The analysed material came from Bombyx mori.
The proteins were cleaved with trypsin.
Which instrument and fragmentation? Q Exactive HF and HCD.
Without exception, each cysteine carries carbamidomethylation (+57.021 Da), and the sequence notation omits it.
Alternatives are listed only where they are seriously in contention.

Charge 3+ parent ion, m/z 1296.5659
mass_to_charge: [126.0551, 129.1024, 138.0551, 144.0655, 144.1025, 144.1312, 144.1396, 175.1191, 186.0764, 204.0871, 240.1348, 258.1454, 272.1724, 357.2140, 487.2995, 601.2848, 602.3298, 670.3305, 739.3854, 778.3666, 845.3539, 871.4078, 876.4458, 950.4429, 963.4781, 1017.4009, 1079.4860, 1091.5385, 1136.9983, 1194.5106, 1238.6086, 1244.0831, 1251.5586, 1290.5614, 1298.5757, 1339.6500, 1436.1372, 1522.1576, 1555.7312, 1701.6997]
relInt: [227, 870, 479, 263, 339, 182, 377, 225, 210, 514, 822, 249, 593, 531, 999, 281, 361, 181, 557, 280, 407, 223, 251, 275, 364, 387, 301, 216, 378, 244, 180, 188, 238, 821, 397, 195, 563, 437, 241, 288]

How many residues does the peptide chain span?
Number of residues: 34.

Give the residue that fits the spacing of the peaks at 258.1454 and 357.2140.
With a residue mass of 99.0684, valine (V) matches the gap of 99.0686.

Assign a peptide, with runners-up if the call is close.
EKVEDEDGDGANQLDDEEGTWSETFQSHHDSKPR
Match probability: 0.99

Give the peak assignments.
175.1191 y_1, 240.1348 b_2-H2O, 258.1454 b_2, 272.1724 y_2, 357.2140 b_3, 487.2995 y_4, 601.2848 b_5, 602.3298 y_5, 670.3305 y_11^2, 739.3854 y_6, 778.3666 y_13^2, 845.3539 b_7, 871.4078 y_14^2, 876.4458 y_7, 950.4429 y_16^2, 963.4781 y_8, 1017.4009 b_9, 1079.4860 y_18^2, 1091.5385 y_9, 1136.9983 y_19^2, 1194.5106 y_20^2, 1238.6086 y_10, 1290.5614 prec-H2O^3, 1339.6500 y_11, 1436.1372 y_25^2, 1522.1576 y_27^2, 1555.7312 y_13, 1701.6997 y_30^2

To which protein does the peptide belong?
Glucosidase II subunit alpha (101739156, L8B8U1), residues 180 to 213.

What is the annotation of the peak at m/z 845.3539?
You are looking at b_7 at m/z 845.3539, which corresponds to the first 7 residues (EKVEDED), charge 1+.